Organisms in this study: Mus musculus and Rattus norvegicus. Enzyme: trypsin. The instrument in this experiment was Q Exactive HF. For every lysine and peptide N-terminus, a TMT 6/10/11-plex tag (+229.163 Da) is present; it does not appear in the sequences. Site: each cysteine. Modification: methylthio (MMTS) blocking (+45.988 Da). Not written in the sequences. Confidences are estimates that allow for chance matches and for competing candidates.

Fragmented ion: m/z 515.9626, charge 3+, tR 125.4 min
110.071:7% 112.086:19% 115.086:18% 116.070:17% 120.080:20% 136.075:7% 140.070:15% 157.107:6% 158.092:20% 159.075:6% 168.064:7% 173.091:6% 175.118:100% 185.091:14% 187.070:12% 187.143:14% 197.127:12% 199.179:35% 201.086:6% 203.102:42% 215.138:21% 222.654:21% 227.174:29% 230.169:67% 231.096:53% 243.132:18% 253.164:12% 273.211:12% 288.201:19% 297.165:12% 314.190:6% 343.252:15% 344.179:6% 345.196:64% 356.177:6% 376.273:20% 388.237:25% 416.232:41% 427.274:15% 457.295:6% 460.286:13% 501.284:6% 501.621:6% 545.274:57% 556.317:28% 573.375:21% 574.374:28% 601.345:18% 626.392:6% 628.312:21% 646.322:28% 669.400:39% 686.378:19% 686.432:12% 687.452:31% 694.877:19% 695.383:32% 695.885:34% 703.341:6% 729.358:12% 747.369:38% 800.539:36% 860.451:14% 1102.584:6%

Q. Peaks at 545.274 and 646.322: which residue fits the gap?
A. The difference is 101.048, which corresponds to threonine (T), residue mass 101.048.

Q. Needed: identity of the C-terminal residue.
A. Arginine (R)

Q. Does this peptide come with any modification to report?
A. Nope.

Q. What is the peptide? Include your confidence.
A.
1) DAETTLLELRR 0.99

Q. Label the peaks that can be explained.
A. 175.118: y1 | 230.169: cleaved tag | 345.196: b1 | 545.274: b3 | 231.096: int(ET) | 203.102: int(TT) | 416.232: b2 | 669.400: y5-NH3 | 747.369: b5 | 199.179: int(LL-CO) | 227.174: int(LL) | 646.322: b4 | 556.317: y4-NH3 | 388.237: a2 | 628.312: b4-H2O | 215.138: int(TL) | 222.654: y3++ | 158.092: y1-NH3 | 112.086: immonium R-NH3 | 686.378: b10++ | 601.345: y10++ | 243.132: int(LE) | 427.274: y3-NH3 | 860.451: b6 | 187.143: int(TL-CO) | 185.091: int(TT-H2O) | 197.127: int(TL-H2O) | 729.358: b5-H2O | 686.432: y5 | 157.107: y1-H2O | 173.091: int(AE-CO) | 201.086: int(AE) | 1102.584: b8 | 314.190: y2-NH3